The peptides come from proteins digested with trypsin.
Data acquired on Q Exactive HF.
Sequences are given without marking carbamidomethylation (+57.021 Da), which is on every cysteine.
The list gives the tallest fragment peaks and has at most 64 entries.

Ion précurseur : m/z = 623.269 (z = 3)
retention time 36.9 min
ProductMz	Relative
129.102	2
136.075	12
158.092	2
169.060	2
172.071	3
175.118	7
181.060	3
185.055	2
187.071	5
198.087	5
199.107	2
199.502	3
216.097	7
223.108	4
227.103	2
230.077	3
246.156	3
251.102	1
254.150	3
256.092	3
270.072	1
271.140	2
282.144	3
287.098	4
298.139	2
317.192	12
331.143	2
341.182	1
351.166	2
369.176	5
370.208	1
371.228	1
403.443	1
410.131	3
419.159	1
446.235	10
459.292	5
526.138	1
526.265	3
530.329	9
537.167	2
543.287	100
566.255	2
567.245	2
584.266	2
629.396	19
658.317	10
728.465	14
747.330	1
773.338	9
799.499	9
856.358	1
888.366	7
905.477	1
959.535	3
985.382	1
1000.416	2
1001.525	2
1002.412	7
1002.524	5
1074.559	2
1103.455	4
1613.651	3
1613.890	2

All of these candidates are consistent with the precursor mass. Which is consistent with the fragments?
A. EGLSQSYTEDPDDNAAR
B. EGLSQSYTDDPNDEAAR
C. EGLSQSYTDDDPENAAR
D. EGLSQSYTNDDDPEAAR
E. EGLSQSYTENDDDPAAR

EGLSQSYTNDDDPEAAR (D). Matched b and y ion counts: 7 for A, 7 for B, 6 for C, 11 for D and 6 for E.

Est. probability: 99%
Annotated peaks:
543.287 y5
317.192 y3
136.075 immonium Y
446.235 y4
658.317 y6
773.338 y7
216.097 internal SQ
888.366 y8
175.118 y1
1002.412 y9
369.176 b4-18
187.071 b2
198.087 internal SQ-18
223.108 internal SY-28
1103.455 y10
246.156 y2
282.144 b3-18
526.265 y5-17
230.077 internal ND
227.103 internal PE
158.092 y1-17
584.266 b6-18
199.107 internal PE-28
298.139 internal PEA
169.060 b2-18
747.330 b7-18
251.102 internal SY
985.382 y9-17
Probably co-isolated: GNDCAVVAAQLK (2+), giving b2 172.071, b3 287.098, y4 459.292, y5 530.329, y6 629.396, y7 728.465, y8 799.499, y9 959.535, y10 1074.559